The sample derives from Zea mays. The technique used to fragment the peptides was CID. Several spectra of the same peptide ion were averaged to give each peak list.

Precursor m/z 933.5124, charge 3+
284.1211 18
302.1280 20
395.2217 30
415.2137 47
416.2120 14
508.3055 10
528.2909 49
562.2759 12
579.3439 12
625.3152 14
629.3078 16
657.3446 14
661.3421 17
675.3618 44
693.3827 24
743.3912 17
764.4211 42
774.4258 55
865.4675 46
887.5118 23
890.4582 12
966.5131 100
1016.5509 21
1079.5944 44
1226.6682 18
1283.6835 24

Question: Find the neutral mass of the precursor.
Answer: From (m/z − 1.00728) × 3 we get 2797.515 Da.

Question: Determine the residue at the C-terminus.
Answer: Lysine [K].

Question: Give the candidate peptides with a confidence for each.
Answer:
1. ATEIIFVLEGTLEVGFITTANALFTK, 99%

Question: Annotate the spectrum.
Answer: 395.22 y3, 508.31 y4, 579.34 y5, 693.38 y6, 764.42 y7, 865.47 y8, 966.51 y9, 1079.59 y10, 1226.67 y11, 1283.68 y12, 302.13 b3, 415.21 b4, 528.29 b5, 675.36 b6, 774.43 b7, 887.51 b8, 1016.55 b9, 284.12 b3-H2O, 657.34 b6-H2O, 416.21 b4 13C

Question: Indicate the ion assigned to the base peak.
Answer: The peak at m/z 966.5131 is y9: the last 9 residues (TTANALFTK), charge 1+.

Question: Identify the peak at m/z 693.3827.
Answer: That's y6 at m/z 693.3827, in other words the last 6 residues (NALFTK), charge 1+.

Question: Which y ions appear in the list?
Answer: y3, y4, y5, y6, y7, y8, y9, y10, y11 and y12.

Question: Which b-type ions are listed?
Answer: b3, b4, b5, b6, b7, b8 and b9.